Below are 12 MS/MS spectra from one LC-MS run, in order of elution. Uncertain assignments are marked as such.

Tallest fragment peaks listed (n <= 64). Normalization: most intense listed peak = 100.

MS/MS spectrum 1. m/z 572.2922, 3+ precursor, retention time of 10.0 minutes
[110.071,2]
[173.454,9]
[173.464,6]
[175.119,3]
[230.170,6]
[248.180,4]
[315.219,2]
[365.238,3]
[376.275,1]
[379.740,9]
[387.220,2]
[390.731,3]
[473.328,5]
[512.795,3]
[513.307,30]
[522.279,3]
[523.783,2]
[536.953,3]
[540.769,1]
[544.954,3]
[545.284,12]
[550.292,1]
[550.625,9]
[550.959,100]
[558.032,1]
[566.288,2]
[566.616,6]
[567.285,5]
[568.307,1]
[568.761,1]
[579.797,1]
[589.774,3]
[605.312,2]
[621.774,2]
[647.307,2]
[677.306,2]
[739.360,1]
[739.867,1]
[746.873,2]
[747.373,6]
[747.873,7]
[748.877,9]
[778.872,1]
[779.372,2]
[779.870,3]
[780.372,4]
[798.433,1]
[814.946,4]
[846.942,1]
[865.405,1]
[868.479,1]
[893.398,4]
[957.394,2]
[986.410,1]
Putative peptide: [TMT6plex]-YM[Oxidation]EHEERPK[TMT6plex], carrying a sodium ion in place of a proton (+21.982 Da) at an undetermined site
Probability correct: 0.40
Fragment assignments: immonium H (110.071), tag ion (230.170), y3²⁺ (315.219), a1 (365.238), y1 (376.275), y4²⁺ (379.740), y2 (473.328), y6²⁺ (512.795), precursor-CH4SO³⁺ (550.959), precursor-H2O³⁺ (566.288), precursor-NH3³⁺ (566.616), b7²⁺ (621.774), b5-CH4SO (893.398), b5 (957.394)

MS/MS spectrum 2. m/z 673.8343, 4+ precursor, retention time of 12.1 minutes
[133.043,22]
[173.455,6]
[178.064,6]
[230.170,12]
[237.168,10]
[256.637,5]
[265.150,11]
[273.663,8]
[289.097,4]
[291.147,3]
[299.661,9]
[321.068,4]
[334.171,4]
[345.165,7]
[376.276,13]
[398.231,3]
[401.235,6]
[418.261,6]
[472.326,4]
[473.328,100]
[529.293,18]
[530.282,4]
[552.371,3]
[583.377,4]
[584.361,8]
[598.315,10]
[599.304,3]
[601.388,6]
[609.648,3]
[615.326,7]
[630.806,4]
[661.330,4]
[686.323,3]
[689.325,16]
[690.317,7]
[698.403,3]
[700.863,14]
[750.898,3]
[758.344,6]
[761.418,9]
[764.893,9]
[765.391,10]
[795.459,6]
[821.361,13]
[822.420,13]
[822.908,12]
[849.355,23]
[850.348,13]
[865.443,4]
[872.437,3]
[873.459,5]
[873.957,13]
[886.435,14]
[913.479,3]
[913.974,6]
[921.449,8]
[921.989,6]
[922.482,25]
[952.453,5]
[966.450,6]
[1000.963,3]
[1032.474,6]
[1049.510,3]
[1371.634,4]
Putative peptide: [TMT6plex]-GNQC[Carbamidomethyl]C[Carbamidomethyl]PPK[TMT6plex]QN[Deamidated]QC[Carbamidomethyl]C[Carbamidomethyl]QPK[TMT6plex]
Probability correct: 0.85
Other possibilities: [TMT6plex]-GNQC[Carbamidomethyl]C[Carbamidomethyl]PPK[TMT6plex]Q[Deamidated]NQC[Carbamidomethyl]C[Carbamidomethyl]QPK[TMT6plex], 0.05
Too few site-determining ions to place the modification firmly.
Fragment assignments for the first candidate: immonium C(cam) (133.043), tag ion (230.170), y2²⁺ (237.168), QC[Carbamidomethyl] internal (289.097), C[Carbamidomethyl]C[Carbamidomethyl] internal (321.068), y1 (376.276), b2 (401.235), y2 (473.328), b3 (529.293), PPK[TMT6plex] internal (552.371), y3-H2O (583.377), y3-NH3 (584.361), y3 (601.388), y11³⁺ (615.326), a4 (661.330), b4 (689.325), PK[TMT6plex]QN[Deamidated] internal (698.403), b8²⁺ (700.863), y4 (761.418), b9²⁺ (764.893), b9²⁺ M+1 (765.391), PPK[TMT6plex]QN[Deamidated] internal (795.459), a5 (821.361), b5 (849.355), y10-NH3²⁺ (865.443), y10²⁺ (873.957), b11²⁺ (886.435), y11-NH3²⁺ (913.974), y5 (921.449), y11²⁺ (922.482), b12²⁺ (966.450), y6-NH3 (1032.474), y6 (1049.510)

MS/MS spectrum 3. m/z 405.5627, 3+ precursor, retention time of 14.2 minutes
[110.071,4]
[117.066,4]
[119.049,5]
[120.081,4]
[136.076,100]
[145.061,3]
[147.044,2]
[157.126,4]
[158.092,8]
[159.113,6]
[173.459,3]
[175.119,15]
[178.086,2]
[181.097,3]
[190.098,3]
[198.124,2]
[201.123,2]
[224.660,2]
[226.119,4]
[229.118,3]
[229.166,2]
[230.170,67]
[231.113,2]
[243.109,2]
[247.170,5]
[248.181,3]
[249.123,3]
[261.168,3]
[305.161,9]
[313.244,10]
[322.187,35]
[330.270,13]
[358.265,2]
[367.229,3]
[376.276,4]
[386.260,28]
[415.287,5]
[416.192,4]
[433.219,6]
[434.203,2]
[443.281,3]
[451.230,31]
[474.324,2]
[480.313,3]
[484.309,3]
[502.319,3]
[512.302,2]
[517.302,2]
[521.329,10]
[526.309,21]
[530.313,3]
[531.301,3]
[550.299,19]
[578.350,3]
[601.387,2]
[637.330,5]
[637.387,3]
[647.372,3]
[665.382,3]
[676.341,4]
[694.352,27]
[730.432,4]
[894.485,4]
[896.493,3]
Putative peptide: YK[TMT6plex]GSVEFR
Probability correct: 0.99
Fragment assignments: GS-CO internal (117.066), immonium F (120.081), immonium Y (136.076), GS internal (145.061), y1-NH3 (158.092), y1 (175.119), VE-CO internal (201.123), y3²⁺ (226.119), VE internal (229.118), tag ion (230.170), b2²⁺ (261.168), y2-NH3 (305.161), y2 (322.187), K[TMT6plex]G internal (415.287), y3-H2O (433.219), y3-NH3 (434.203), y3 (451.230), K[TMT6plex]GS-H2O internal (484.309), K[TMT6plex]GS internal (502.319), y7-H2O²⁺ (517.302), b2 (521.329), y7²⁺ (526.309), y4 (550.299), b3 (578.350), K[TMT6plex]GSV internal (601.387), y5 (637.330), a4 (637.387), b4-H2O (647.372), b4 (665.382), y6-H2O (676.341), y6 (694.352)

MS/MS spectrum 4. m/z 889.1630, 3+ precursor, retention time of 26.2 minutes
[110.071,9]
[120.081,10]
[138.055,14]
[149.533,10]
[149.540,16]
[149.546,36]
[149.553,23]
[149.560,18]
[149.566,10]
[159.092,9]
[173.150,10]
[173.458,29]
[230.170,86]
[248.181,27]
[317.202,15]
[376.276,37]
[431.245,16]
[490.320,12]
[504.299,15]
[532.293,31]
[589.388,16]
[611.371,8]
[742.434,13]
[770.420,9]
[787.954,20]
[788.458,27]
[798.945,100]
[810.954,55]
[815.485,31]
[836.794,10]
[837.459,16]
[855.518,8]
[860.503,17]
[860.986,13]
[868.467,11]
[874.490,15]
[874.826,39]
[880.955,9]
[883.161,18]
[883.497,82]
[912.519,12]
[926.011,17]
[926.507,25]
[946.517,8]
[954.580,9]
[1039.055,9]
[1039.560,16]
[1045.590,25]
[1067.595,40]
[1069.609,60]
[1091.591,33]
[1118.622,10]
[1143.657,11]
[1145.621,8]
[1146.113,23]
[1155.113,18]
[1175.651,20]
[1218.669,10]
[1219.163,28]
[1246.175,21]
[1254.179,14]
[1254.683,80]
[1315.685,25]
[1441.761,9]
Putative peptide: [TMT6plex]-SNTPILVDGK[TMT6plex]DVMPEVNK[TMT6plex] with a sodium ion in place of a proton (+21.982 Da) (unlocalised)
Probability correct: 0.90
Fragment assignments: tag ion (230.170), b1 (317.202), y1 (376.276), b2 (431.245), y2 (490.320), a3 (504.299), b3 (532.293), y3 (589.388), b5 (742.434), y10²⁺ (798.945), b11²⁺ (810.954), y5 (815.485), b6 (855.518), precursor-H2O³⁺ (883.161), precursor-NH3³⁺ (883.497), b13²⁺ (926.011), b13²⁺ M+1 (926.507), y6 (946.517), b7 (954.580), b15²⁺ (1039.055), b15²⁺ M+1 (1039.560), y7 (1045.590), y15²⁺ (1067.595), b8 (1069.609), b17²⁺ (1145.621)

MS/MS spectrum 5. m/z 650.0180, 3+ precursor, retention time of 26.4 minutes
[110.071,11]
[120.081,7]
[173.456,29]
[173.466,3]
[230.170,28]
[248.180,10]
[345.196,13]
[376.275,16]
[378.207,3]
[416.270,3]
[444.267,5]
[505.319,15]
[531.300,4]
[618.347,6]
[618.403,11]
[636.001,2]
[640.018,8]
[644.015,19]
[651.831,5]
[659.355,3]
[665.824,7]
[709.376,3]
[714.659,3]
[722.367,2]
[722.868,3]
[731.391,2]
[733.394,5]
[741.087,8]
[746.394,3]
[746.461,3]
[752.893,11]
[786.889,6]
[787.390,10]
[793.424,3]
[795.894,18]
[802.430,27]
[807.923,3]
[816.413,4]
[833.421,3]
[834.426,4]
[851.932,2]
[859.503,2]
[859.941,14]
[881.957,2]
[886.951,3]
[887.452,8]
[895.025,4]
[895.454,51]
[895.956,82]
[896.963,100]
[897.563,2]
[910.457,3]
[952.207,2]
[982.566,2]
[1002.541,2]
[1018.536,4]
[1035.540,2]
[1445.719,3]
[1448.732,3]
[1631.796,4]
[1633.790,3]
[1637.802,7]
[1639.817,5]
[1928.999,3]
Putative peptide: no peptide assigned

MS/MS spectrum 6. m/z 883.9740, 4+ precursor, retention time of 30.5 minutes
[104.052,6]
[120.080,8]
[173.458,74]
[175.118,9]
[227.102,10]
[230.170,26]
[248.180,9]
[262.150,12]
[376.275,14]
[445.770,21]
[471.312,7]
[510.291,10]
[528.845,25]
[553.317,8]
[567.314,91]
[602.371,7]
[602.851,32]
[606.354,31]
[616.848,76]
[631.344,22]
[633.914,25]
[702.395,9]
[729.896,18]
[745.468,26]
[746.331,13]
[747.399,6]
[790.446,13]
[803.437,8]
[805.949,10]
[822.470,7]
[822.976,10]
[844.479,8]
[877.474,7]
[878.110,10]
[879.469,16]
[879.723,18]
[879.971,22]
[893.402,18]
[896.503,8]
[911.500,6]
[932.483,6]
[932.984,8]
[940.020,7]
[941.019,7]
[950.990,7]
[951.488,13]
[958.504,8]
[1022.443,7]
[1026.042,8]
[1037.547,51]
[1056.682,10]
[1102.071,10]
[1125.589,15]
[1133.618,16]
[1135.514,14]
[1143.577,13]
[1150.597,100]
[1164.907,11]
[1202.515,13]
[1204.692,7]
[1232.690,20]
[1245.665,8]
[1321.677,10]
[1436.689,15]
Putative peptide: [TMT6plex]-K[TMT6plex]STDENVPEPLEEIK[TMT6plex]LEFPEEESR picked at isotope +1
Probability correct: 0.99
Fragment assignments: immonium F (120.080), y1 (175.118), PE internal (227.102), tag ion (230.170), y2 (262.150), b4²⁺ (445.770), b5²⁺ (510.291), b6²⁺ (567.314), b7²⁺ (616.848), b9²⁺ (729.896), y6 (746.331), y11²⁺ (803.437), precursor-NH3⁴⁺ (879.469), precursor-NH3⁴⁺ M+1 (879.723), precursor-NH3⁴⁺ M+2 (879.971), y7 (893.402), y13²⁺ (932.483), y13²⁺ M+1 (932.984), y8 (1022.443), y15²⁺ (1037.547), y16²⁺ (1102.071), b6 (1133.618), y17²⁺ (1150.597), a7 (1204.692), b7 (1232.690), y20²⁺ (1321.677)

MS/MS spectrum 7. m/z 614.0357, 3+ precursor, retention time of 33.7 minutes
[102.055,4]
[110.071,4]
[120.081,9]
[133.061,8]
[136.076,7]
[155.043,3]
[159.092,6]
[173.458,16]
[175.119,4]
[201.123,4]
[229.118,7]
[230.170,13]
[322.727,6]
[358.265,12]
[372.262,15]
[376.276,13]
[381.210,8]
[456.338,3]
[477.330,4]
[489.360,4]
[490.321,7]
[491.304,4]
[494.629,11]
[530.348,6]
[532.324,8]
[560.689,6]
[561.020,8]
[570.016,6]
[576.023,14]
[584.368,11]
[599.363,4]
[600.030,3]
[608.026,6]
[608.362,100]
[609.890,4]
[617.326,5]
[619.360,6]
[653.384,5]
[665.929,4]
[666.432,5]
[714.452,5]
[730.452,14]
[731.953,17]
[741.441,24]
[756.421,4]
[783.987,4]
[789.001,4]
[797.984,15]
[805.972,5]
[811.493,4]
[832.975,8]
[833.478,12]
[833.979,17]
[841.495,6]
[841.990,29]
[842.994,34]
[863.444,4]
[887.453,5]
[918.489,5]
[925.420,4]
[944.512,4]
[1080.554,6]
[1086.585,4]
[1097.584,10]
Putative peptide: [TMT6plex]-GK[TMT6plex]VPITYLELLN with a sodium ion in place of a proton (+21.982 Da); the site is not settled
Probability correct: 0.90
Fragment assignments: y1 (133.061), immonium Y (136.076), y2-NH3 (229.118), tag ion (230.170), b2²⁺ (322.727), b3²⁺ (372.262), b5²⁺ (477.330), precursor-NH3³⁺ (608.362), b8²⁺ (665.929), b8²⁺ M+1 (666.432), b9²⁺ (741.441), b10²⁺ (797.984), y7 (887.453), y9-NH3 (1080.554), y9 (1097.584)

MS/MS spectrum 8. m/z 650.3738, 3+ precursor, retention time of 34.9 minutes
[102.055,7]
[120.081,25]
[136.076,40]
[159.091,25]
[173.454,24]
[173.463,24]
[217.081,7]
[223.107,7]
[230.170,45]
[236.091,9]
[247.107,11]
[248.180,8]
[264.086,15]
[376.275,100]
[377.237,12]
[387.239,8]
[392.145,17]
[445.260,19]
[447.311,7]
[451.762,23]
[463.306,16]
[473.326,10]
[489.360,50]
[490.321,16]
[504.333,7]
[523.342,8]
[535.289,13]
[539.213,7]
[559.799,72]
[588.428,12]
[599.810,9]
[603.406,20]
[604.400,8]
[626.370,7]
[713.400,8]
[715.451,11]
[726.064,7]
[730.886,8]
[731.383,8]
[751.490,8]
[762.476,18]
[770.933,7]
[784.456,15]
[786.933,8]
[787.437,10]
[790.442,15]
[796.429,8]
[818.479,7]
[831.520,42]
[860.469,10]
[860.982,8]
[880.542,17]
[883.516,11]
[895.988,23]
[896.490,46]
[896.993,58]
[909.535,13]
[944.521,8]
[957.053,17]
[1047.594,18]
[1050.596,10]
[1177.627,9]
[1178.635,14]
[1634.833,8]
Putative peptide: [TMT6plex]-FIILDTDEYVLK[TMT6plex] + a sodium ion in place of a proton (+21.982 Da) (site open)
Probability correct: 0.90
Fragment assignments: immonium F (120.081), immonium Y (136.076), tag ion (230.170), y1 (376.275), b1 (377.237), y5²⁺ (451.762), y2 (489.360), b2 (490.321), y7²⁺ (559.799), y3 (588.428), b3 (603.406), y4 (751.490), y11²⁺ (786.933), y11²⁺ M+1 (787.437), b5 (831.520), b7 (1047.594)

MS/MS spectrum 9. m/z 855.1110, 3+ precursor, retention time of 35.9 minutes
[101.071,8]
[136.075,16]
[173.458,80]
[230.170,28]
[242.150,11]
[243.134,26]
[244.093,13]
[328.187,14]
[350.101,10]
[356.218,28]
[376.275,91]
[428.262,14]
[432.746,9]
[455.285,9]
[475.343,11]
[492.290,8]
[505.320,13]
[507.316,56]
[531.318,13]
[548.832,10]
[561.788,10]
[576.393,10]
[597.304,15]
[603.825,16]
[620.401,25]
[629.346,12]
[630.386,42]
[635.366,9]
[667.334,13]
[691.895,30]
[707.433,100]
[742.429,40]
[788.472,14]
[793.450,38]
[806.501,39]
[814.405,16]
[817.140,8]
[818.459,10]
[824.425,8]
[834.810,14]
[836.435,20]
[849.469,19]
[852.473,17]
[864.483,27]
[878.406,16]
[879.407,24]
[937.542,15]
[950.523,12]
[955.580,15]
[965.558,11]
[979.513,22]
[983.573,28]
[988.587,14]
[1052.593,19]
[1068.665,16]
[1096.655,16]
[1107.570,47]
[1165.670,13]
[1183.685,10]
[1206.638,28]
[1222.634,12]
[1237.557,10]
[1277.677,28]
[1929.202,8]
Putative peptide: [TMT6plex]-GLMVYAN[Deamidated]QVASDM[Oxidation]MVSLMK[TMT6plex]
Probability correct: 0.95
Fragment assignments: immonium Q (101.071), immonium Y (136.075), tag ion (230.170), N[Deamidated]Q internal (244.093), SDM[Oxidation] internal (350.101), y1 (376.275), y2 (507.316), b3 (531.318), y3 (620.401), b4 (630.386), y4 (707.433), b5 (793.450), y5 (806.501), b6 (864.483), y6 (937.542), b7 (979.513), b8 (1107.570), b9 (1206.638), y9-CH4SO (1222.634), b10 (1277.677)

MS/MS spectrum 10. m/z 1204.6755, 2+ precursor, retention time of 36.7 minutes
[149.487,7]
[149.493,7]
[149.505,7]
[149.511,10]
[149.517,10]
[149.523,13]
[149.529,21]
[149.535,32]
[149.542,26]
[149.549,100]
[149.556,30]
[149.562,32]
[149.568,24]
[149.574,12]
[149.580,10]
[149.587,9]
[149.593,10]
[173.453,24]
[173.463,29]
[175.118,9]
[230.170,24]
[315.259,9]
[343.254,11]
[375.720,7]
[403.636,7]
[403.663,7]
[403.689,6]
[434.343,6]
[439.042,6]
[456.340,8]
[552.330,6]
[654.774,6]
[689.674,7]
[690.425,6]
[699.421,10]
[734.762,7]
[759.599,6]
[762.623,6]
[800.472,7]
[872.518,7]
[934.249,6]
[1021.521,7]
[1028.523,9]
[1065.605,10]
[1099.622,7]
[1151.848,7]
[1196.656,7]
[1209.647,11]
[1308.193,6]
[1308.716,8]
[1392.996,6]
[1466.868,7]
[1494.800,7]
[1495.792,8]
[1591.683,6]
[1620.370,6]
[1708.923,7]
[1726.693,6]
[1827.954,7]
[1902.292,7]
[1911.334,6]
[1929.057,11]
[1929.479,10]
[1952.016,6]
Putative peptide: [TMT6plex]-LLNETLGEVGSPGLLFYSLR picked at isotope +1
Probability correct: 0.90
Fragment assignments: y1 (175.118), tag ion (230.170), a1 (315.259), b1 (343.254), b2 (456.340), b4 (699.421), b5 (800.472), y9 (1065.605), b8 (1099.622), y11 (1209.647), y12 (1308.716), y14 (1494.800), y14 M+1 (1495.792), y16 (1708.923), y18 (1952.016)

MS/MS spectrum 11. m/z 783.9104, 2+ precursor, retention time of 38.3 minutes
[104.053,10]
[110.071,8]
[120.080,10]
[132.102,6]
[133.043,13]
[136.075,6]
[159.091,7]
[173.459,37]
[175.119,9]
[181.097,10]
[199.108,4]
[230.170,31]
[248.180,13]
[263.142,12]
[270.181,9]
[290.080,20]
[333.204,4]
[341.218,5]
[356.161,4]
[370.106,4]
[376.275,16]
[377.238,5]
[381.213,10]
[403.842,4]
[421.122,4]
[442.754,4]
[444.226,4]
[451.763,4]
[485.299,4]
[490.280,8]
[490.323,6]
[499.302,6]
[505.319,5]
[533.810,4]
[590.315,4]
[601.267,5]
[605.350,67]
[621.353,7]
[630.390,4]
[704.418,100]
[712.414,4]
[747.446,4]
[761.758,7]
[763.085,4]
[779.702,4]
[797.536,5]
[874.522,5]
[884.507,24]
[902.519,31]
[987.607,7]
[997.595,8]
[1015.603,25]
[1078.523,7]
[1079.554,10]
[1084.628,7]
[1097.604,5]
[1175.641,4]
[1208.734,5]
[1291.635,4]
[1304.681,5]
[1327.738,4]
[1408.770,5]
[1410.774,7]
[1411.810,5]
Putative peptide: [TMT6plex]-FIDVPTLC[Carbamidomethyl]EML
Probability correct: 0.99
Fragment assignments: immonium M (104.053), immonium F (120.080), y1 (132.102), immonium C(cam) (133.043), PT-H2O internal (181.097), PT internal (199.108), tag ion (230.170), y2 (263.142), C[Carbamidomethyl]E internal (290.080), b1 (377.238), C[Carbamidomethyl]EM internal (421.122), b2 (490.323), PTLC[Carbamidomethyl]E internal (601.267), b3 (605.350), b4 (704.418), a6 (874.522), b6-H2O (884.507), b6 (902.519), a7 (987.607), b7-H2O (997.595), b7 (1015.603), b8 (1175.641), b9 (1304.681)

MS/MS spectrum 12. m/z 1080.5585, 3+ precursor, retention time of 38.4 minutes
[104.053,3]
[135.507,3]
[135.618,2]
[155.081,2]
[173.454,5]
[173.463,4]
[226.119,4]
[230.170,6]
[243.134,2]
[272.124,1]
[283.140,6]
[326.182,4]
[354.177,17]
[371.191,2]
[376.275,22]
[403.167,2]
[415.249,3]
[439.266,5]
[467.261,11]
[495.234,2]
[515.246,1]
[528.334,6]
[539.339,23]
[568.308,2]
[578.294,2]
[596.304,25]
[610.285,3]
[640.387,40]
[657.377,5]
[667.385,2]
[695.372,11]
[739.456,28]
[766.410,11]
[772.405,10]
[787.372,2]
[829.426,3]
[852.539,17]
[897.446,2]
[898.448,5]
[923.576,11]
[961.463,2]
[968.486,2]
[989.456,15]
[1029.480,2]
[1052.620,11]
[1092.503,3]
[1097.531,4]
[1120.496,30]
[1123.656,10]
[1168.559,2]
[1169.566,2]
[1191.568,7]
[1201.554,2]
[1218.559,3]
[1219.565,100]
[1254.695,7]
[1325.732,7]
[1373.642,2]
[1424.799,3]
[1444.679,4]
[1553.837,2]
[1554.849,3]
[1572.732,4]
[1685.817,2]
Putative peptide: [TMT6plex]-NAIEDGC[Carbamidomethyl]MVPGAGAIEVAMAEALVTYK[TMT6plex] picked at isotope +1
Probability correct: 0.99
Fragment assignments: immonium M (104.053), PG internal (155.081), PGA internal (226.119), tag ion (230.170), IE internal (243.134), AEA internal (272.124), PGAG internal (283.140), PGAGA internal (354.177), GAIE internal (371.191), y1 (376.275), AMAE internal (403.167), b2 (415.249), PGAGAI internal (467.261), b3 (528.334), y2 (539.339), y3 (640.387), b4 (657.377), y4 (739.456), b5 (772.405), b6 (829.426), y5 (852.539), y6 (923.576), a7 (961.463), b7 (989.456), y7 (1052.620), a8 (1092.503), b8 (1120.496), y8 (1123.656), a9 (1191.568), b9-H2O (1201.554), b9 (1219.565), y9 (1254.695), y10 (1325.732), b11 (1373.642), y11 (1424.799), b12 (1444.679), y12 (1553.837), y12 M+1 (1554.849), b14 (1572.732), b15 (1685.817)

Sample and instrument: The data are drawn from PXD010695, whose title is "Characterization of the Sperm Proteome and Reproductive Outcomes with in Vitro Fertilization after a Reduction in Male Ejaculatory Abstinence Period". Organism of origin: Homo sapiens. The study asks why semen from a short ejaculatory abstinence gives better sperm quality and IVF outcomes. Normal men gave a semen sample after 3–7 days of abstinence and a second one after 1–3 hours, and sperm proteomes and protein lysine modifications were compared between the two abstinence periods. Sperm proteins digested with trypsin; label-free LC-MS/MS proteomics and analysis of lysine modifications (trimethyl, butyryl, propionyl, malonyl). Recorded for this sample: material: sperm from semen; clinical group: normal. Protease used: trypsin. Acquisition: HCD on Orbitrap Fusion.